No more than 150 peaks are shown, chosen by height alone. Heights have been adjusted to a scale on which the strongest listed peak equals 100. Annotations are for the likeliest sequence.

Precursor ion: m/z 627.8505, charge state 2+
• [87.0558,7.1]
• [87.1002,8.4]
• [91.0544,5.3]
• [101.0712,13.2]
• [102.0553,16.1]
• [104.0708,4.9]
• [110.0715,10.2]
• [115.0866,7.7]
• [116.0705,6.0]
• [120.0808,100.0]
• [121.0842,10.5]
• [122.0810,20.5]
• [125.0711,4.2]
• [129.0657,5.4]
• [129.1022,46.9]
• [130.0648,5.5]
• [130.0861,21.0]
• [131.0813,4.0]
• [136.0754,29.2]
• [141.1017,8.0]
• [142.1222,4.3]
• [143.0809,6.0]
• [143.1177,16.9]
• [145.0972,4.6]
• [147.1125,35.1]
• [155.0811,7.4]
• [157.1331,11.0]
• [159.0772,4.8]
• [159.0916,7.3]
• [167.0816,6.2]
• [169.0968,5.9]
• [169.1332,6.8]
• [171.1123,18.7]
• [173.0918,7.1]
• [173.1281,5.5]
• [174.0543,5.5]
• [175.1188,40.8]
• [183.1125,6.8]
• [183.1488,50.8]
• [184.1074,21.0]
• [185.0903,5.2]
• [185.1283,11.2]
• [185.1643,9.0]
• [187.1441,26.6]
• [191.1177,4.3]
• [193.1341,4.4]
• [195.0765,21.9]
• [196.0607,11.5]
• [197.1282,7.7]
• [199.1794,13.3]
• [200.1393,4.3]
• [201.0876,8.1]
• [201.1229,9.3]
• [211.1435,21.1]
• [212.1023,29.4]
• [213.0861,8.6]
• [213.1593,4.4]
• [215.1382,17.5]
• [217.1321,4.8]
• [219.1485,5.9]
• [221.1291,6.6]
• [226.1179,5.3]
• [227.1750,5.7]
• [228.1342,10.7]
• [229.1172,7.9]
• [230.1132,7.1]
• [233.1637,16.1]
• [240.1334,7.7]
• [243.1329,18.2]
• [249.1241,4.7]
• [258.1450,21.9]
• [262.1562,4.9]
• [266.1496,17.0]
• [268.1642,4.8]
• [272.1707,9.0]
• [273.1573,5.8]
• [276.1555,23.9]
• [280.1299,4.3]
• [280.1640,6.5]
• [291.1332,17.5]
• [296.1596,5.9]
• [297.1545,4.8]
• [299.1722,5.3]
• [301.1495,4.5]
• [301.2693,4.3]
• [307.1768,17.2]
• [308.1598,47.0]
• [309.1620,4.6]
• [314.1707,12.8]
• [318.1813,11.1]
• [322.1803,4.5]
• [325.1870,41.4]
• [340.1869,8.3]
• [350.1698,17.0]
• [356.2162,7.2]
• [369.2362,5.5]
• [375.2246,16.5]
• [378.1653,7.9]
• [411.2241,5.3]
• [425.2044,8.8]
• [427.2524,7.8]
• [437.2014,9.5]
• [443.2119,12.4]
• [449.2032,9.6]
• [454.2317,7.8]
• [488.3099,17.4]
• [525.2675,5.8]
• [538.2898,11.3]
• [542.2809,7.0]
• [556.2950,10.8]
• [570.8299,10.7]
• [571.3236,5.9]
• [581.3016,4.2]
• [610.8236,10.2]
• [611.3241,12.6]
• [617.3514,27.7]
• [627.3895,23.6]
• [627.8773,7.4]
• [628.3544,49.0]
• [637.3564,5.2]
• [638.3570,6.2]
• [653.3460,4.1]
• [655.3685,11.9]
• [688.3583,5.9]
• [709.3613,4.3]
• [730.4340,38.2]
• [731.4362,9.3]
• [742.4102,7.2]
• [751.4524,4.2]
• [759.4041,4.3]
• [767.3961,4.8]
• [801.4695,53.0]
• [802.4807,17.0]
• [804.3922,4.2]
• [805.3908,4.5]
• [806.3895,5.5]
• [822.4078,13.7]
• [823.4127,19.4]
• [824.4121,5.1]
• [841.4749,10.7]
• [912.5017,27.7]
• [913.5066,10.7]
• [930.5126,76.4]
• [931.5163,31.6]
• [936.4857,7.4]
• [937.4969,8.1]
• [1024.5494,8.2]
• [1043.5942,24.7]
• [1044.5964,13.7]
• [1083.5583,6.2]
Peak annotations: 147.1125 y1 +K, 276.1555 y2 +E, 375.2246 y3 +V, 488.3099 y4 +L, 617.3514 y5 +E, 730.4340 y6 +L, 801.4695 y7 +A, 930.5126 y8 +E, 1043.5942 y9 +L, 570.8299 y10^2+ +P, 212.1023 b2 +NP, 325.1870 b3 +L, 454.2317 b4 +E, 525.2675 b5 +A, 638.3570 b6 +L, 767.3961 b7 +E, 129.1022 y1-18, 130.0861 y1-17, 258.1450 y2-18, 912.5017 y8-18, 195.0765 b2-17, 307.1768 b3-18, 308.1598 b3-17, 437.2014 b4-17, 87.0558 a1, 184.1074 a2, 296.1596 int LEA-18, 314.1707 int LEA, 340.1869 int PLE, 356.2162 int LEL, 411.2241 int PLEA, 427.2524 int LEAL, 443.2119 int EALE, 653.3460 int PLEALE, 102.0553 imm(E), 309.1620 b3-17 13C, 731.4362 y6 13C, 913.5066 y8-18 13C, 931.5163 y8 13C, 1044.5964 y9 13C
Peptide: NPLEALELVEK [0.50] or NPIEALELVEK [0.50]

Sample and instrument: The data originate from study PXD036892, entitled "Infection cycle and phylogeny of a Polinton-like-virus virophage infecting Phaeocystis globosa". The study isolates and characterises a virophage (PgVV-14T) that co-infects the alga Phaeocystis globosa together with the giant virus PgV-14T. Proteomics was done on purified viral particles, a virophage-only lysate, and infected versus control cells at early, middle and late infection (4, 6 and 8 h). Recorded for this sample: method: Q Exactive HF. Digestion protease: trypsin. Dissociation method: HCD.